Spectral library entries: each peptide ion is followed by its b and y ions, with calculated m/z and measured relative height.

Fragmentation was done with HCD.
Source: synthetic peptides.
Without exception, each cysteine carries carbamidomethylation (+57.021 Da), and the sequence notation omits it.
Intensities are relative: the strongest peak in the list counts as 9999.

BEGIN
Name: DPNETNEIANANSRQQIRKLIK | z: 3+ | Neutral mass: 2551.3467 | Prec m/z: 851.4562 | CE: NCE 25
147.113, 877 "y(1)" | 213.087, 1053 "b(2)" | 260.197, 351 "y(2)" |
327.130, 1404 "b(3)" | 456.173, 3509 "b(4)" | 557.220, 1580 "b(5)" |
671.263, 526 "b(6)" | 692.431, 526 "y(11)++" | 784.971, 1754 "y(13)++" |
800.306, 877 "b(7)" | 820.489, 4563 "y(14)++" | 877.031, 4738 "y(15)++" |
913.390, 526 "b(8)" | 941.553, 2633 "y(16)++" | 998.574, 5089 "y(17)++" |
1049.098, 9999 "y(18)++" | 1113.619, 3509 "y(19)++" | 1170.641, 2457 "y(20)++" |
1203.628, 526 "b(21)++"
END

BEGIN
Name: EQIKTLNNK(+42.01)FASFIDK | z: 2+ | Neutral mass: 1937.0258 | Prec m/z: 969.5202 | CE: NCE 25
147.113, 1200 "y(1)" | 258.108, 6098 "b(2)" | 262.140, 5698 "y(2)" |
371.193, 1899 "b(3)" | 375.224, 2199 "y(3)" | 600.335, 2099 "b(5)" |
609.324, 4099 "y(5)" | 680.361, 1999 "y(6)" | 713.419, 1300 "b(6)" |
784.428, 9999 "y(13)++" | 827.430, 5497 "y(7)" | 840.970, 7597 "y(14)++" |
896.467, 5097 "b(15)++" | 904.999, 1999 "y(15)++" | 997.535, 1600 "y(8)" |
1111.578, 3999 "y(9)" | 1225.621, 7001 "y(10)" | 1258.679, 1600 "b(10)" |
1338.705, 4599 "y(11)" | 1439.753, 9799 "y(12)" | 1567.848, 3701 "y(13)"
END

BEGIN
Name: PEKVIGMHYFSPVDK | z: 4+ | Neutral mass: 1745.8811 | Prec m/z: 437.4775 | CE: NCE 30
147.113, 3798 "y(1)" | 227.103, 3100 "b(2)" | 227.637, 100 "b(4)++" |
229.634, 3100 "y(4)++" | 262.140, 7900 "y(2)" | 284.179, 400 "b(5)++" |
298.162, 500 "b(8)+++" | 352.516, 600 "b(9)+++" | 355.198, 1800 "b(3)" |
361.208, 2600 "y(3)" | 378.210, 100 "b(7)++" | 401.539, 700 "b(10)+++" |
428.216, 200 "y(7)++" | 430.550, 1300 "b(11)+++" | 446.739, 9999 "b(8)++" |
454.266, 2099 "b(4)" | 458.261, 8598 "y(4)" | 462.901, 400 "b(12)+++" |
496.745, 2300 "y(8)++" | 528.271, 5400 "b(9)++" | 545.293, 5898 "y(5)" |
562.266, 400 "y(9)++" | 567.350, 500 "b(5)" | 590.776, 3401 "y(10)++" |
601.805, 1600 "b(10)++" | 624.372, 100 "b(6)" | 645.321, 4599 "b(11)++" |
647.318, 1300 "y(11)++" | 692.361, 3200 "y(6)" | 693.847, 100 "b(12)++" |
696.853, 500 "y(12)++" | 743.382, 200 "b(13)++" | 755.412, 1000 "b(7)" |
855.425, 1800 "y(7)" | 892.471, 700 "b(8)" | 992.484, 300 "y(8)"
END

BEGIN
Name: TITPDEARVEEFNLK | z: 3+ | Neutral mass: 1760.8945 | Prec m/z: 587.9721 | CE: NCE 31
147.113, 1200 "y(1)" | 215.139, 4299 "b(2)" | 260.197, 800 "y(2)" |
316.187, 1000 "b(3)" | 374.240, 300 "y(3)" | 521.308, 400 "y(4)" |
553.304, 600 "y(9)++" | 617.825, 1200 "y(10)++" | 650.351, 200 "y(5)" |
675.338, 1100 "y(11)++" | 723.865, 7797 "y(12)++" | 774.389, 9999 "y(13)++" |
779.393, 400 "y(6)" | 830.931, 100 "y(14)++"
END

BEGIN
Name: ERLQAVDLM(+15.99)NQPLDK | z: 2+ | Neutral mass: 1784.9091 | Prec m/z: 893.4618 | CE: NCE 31
147.113, 2500 "y(1)" | 262.140, 3501 "y(2)" | 286.151, 500 "b(2)" |
375.224, 750 "y(3)" | 399.235, 500 "b(3)" | 472.277, 9999 "y(4)" |
527.294, 1000 "b(4)" | 598.331, 750 "b(5)" | 657.827, 1000 "b(11)++" |
697.399, 2749 "b(6)" | 714.378, 1000 "y(6)" | 812.426, 6498 "b(7)" |
828.941, 500 "y(14)++" | 925.510, 2749 "b(8)" | 974.498, 750 "y(8)" |
1072.546, 1250 "b(9)" | 1089.525, 500 "y(9)" | 1186.589, 1250 "b(10)" |
1314.647, 3999 "b(11)" | 1524.784, 750 "b(13)" | 1639.811, 750 "b(14)"
END

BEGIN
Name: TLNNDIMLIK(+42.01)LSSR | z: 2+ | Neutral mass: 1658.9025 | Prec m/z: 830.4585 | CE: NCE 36
175.119, 1000 "y(1)" | 215.139, 1800 "b(2)" | 262.151, 700 "y(2)" |
329.182, 500 "b(3)" | 349.183, 1800 "y(3)" | 443.225, 100 "b(4)" |
462.267, 2199 "y(4)" | 558.252, 800 "b(5)" | 632.373, 4599 "y(5)" |
745.457, 3899 "y(6)" | 858.541, 4899 "y(7)" | 989.581, 9999 "y(8)" |
1102.665, 4099 "y(9)" | 1217.692, 2400 "y(10)" | 1331.735, 1700 "y(11)" |
1445.778, 1600 "y(12)"
END

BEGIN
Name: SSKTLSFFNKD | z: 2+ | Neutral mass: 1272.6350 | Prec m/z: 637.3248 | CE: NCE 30
134.045, 1999 "y(1)" | 175.071, 2250 "b(2)" | 262.140, 4875 "y(2)" |
303.166, 3874 "b(3)" | 376.183, 4875 "y(3)" | 404.214, 4751 "b(4)" |
517.298, 2250 "b(5)" | 523.251, 3125 "y(4)" | 550.293, 6747 "y(9)++" |
593.809, 2375 "y(10)++" | 670.320, 2749 "y(5)" | 751.398, 1625 "b(7)" |
757.352, 7250 "y(6)" | 870.436, 4126 "y(7)" | 898.467, 1750 "b(8)" |
971.483, 9999 "y(8)" | 1012.510, 1875 "b(9)"
END

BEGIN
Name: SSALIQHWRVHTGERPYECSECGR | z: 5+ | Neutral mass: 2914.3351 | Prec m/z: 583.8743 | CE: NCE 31
175.071, 4399 "b(2)" | 175.119, 900 "y(1)" | 232.140, 800 "y(2)" |
246.108, 600 "b(3)" | 359.193, 700 "b(4)" | 392.171, 3100 "y(3)" |
521.214, 1000 "y(4)" | 579.907, 300 "y(14)+++" | 608.246, 2500 "y(5)" |
664.964, 1500 "y(16)+++" | 716.696, 400 "b(18)+++" | 726.990, 5297 "y(17)+++" |
750.304, 1400 "y(12)++" | 768.276, 600 "y(6)" | 770.039, 400 "b(19)+++" |
772.676, 9599 "y(18)+++" | 799.050, 300 "b(20)+++" | 800.828, 2400 "y(13)++" |
815.363, 9999 "y(19)+++" | 853.057, 6098 "y(20)+++" | 869.357, 900 "y(14)++" |
890.752, 1200 "y(21)+++" | 895.408, 200 "b(22)+++" | 918.891, 800 "y(15)++" |
1157.435, 400 "y(9)"
END

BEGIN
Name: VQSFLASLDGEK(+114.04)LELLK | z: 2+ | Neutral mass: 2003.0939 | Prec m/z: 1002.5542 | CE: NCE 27
147.113, 800 "y(1)" | 228.134, 3601 "b(2)" | 260.197, 800 "y(2)" |
315.166, 1800 "b(3)" | 373.281, 1000 "y(3)" | 462.235, 1000 "b(4)" |
502.324, 1500 "y(4)" | 575.319, 1200 "b(5)" | 615.408, 1200 "y(5)" |
646.356, 1800 "b(6)" | 715.398, 1100 "y(12)++" | 771.940, 1000 "y(13)++" |
845.475, 1200 "y(14)++" | 857.545, 1600 "y(6)" | 888.991, 3300 "y(15)++" |
953.020, 600 "y(16)++" | 961.499, 900 "b(9)" | 1043.609, 4399 "y(8)" |
1147.563, 500 "b(11)" | 1158.636, 6601 "y(9)" | 1271.721, 4299 "y(10)" |
1358.753, 9999 "y(11)" | 1389.701, 500 "b(12)" | 1429.790, 8598 "y(12)" |
1542.874, 3100 "y(13)" | 1689.942, 1000 "y(14)" | 1776.974, 1999 "y(15)"
END

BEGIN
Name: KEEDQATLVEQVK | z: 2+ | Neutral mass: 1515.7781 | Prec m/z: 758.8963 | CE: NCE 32
147.113, 9165 "y(1)" | 246.181, 8539 "y(2)" | 258.145, 3125 "b(2)" |
351.159, 1250 "b(6)++" | 358.221, 417 "y(6)++" | 374.240, 4791 "y(3)" |
387.187, 3334 "b(3)" | 401.682, 833 "b(7)++" | 458.225, 1250 "b(8)++" |
502.214, 7914 "b(4)" | 503.282, 9999 "y(4)" | 507.759, 2083 "b(9)++" |
572.280, 1458 "b(10)++" | 602.351, 6042 "y(5)" | 630.273, 1875 "b(5)" |
636.309, 833 "b(11)++" | 685.844, 625 "b(12)++" | 701.310, 2917 "b(6)" |
715.435, 3957 "y(6)" | 802.358, 3542 "b(7)" | 816.483, 7293 "y(7)" |
887.520, 7085 "y(8)" | 915.442, 7914 "b(8)" | 1014.510, 7085 "b(9)" |
1015.578, 5834 "y(9)" | 1130.605, 3957 "y(10)" | 1143.553, 5417 "b(10)" |
1259.648, 6876 "y(11)" | 1271.611, 3957 "b(11)" | 1370.680, 2708 "b(12)" |
1388.690, 5417 "y(12)"
END

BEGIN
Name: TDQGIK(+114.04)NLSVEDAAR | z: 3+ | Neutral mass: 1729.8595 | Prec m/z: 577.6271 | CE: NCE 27
175.119, 500 "y(1)" | 217.082, 2500 "b(2)" | 246.156, 300 "y(2)" |
317.193, 1600 "y(3)" | 330.669, 500 "y(6)++" | 345.140, 900 "b(3)" |
374.185, 200 "y(7)++" | 402.162, 1300 "b(4)" | 430.727, 200 "y(8)++" |
432.220, 2900 "y(4)" | 436.217, 400 "b(7)++" | 487.749, 200 "y(9)++" |
492.759, 400 "b(8)++" | 515.246, 1400 "b(5)" | 536.275, 400 "b(9)++" |
561.263, 8700 "y(5)" | 608.818, 2500 "y(10)++" | 660.331, 6801 "y(6)" |
665.360, 600 "y(11)++" | 693.870, 1500 "y(12)++" | 747.363, 9999 "y(7)" |
757.384, 700 "b(6)" | 757.900, 700 "y(13)++" | 815.413, 300 "y(14)++" |
860.447, 1300 "y(8)" | 871.427, 900 "b(7)" | 974.490, 1300 "y(9)" |
984.511, 300 "b(8)" | 1071.543, 400 "b(9)" | 1216.628, 200 "y(10)"
END

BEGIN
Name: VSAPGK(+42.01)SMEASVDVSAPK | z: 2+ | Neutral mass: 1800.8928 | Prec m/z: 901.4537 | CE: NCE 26
244.166, 500 "y(2)" | 402.235, 300 "y(4)" | 412.219, 300 "b(5)" |
501.303, 300 "y(5)" | 582.325, 300 "b(6)" | 616.330, 100 "y(6)" |
772.885, 9999 "y(15)++" | 802.430, 400 "y(8)" | 808.403, 2099 "y(16)++" |
873.468, 500 "y(9)" | 1002.510, 400 "y(10)" | 1133.551, 600 "y(11)" |
1220.583, 1400 "y(12)" | 1301.604, 100 "b(13)" | 1390.688, 100 "y(13)" |
1447.710, 200 "y(14)" | 1544.762, 500 "y(15)"
END